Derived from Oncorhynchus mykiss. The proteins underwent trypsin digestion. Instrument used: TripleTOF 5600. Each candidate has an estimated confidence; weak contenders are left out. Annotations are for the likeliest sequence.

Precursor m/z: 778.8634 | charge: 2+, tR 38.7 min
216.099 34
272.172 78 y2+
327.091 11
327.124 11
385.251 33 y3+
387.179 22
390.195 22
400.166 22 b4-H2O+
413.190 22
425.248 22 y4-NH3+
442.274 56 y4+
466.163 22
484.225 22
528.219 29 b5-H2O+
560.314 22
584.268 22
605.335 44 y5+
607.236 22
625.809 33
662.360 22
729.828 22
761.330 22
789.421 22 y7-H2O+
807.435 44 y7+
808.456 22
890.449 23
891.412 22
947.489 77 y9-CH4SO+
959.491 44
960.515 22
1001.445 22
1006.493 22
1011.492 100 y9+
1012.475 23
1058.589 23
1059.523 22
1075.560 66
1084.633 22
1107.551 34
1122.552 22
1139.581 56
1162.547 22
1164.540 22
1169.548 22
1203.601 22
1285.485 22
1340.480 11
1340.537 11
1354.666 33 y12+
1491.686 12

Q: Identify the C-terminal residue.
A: Arginine, i.e. R.

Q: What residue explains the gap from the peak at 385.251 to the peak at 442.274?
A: The residue matching the gap of 57.023 is glycine (G), residue mass 57.021.

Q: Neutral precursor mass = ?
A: 1555.712 Da = 2 × (m/z − 1.00728).

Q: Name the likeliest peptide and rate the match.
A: {"MASQQGM[Oxidation]TTYGLPR": "near certain, 99%"}

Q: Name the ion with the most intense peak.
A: Assignment for m/z 1011.492: y9+, i.e. the last 9 residues (GMTTYGLPR), charge 1+.

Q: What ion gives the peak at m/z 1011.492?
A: m/z 1011.492 is y9+: the last 9 residues (GMTTYGLPR), charge 1+.